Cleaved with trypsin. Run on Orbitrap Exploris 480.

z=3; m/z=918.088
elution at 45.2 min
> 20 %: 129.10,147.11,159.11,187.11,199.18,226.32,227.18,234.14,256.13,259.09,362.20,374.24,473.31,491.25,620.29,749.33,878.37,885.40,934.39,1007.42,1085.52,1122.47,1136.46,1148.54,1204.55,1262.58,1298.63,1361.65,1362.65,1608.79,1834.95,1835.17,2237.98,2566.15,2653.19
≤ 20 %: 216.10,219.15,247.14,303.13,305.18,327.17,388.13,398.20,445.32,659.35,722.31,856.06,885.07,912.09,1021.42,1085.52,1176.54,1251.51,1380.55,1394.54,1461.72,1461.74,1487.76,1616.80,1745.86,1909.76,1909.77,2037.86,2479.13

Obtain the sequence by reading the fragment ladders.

Converting the precursor at m/z 918.088 (3+) to neutral mass gives 2751.242 Da.

y ions: C-terminus first, starting mass water plus a proton (19.018):
y1 147.11: +128.09 = K
y2 234.14: +87.03 = S
y3 305.18: +71.04 = A
y4 362.20: +57.02 = G
y5 491.25: +129.05 = E
y6 620.29: +129.04 = E
y7 749.33: +129.04 = E
y8 878.37: +129.04 = E
y9 1007.42: +129.05 = E
y10 1136.46: +129.04 = E
y12 1394.54: +258.08 = maybe E + E
y? 1909.77: +515.23 = an unassigned stretch
y? 2037.86: +128.09 = K
y? 2237.98: +200.12 = a gap (could be L/I + S, or T + V, in either order)
y? 2479.13: +241.15 = a gap (could be L/I + Q, in either order)
y? 2566.15: +87.02 = S
y? 2653.19: +87.04 = S
The whole peptide (MH+) lies 99.06 above the last y ion, matching V

Take a proton (1.007) as the start and read the b series from the N-terminus:
b2 187.11: +186.10 = a gap (could be S + V, in either order)
b? 1487.76: +1300.65 = an unassigned stretch
b? 1616.80: +129.04 = E
b? 1745.86: +129.06 = E

Given the precursor mass, the b ion at 1487.76 and the y ion at 1394.54 break bonds that are 129.04 apart: E

From these steps alone: VSS<241.15><200.12>K<515.23>EEEEEEEEGASK.

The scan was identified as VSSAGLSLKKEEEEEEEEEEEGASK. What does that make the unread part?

AGL weighs 241.143, for the gap of 241.15.
SL weighs 200.116, for the gap of 200.12.
KEEE weighs 515.223, for the gap of 515.23.
Total: 2751.246 Da calculated, 2751.242 Da from the precursor.

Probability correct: 99%
Ion assignments:
129.10	y1-18
1136.46	y10
1007.42	y9
256.13	b3-18
362.20	y4
159.11	a2
234.14	y2
878.37	y8
187.11	b2
2237.98	y19
1204.55	y21^2
749.33	y7
885.40	y24^3+i
491.25	y5
2566.15	y23
620.29	y6
147.11	y1
2653.19	y24
1394.54	y12
912.09	p-18^3
885.07	y24^3
327.17	b4-18
856.06	y23^3
1487.76	b14
303.13	int. SSAG
216.10	int. SAG
2037.86	y17
1745.86	b16
388.13	int. EEE
1616.80	b15
305.18	y3
2479.13	y22
1909.77	y16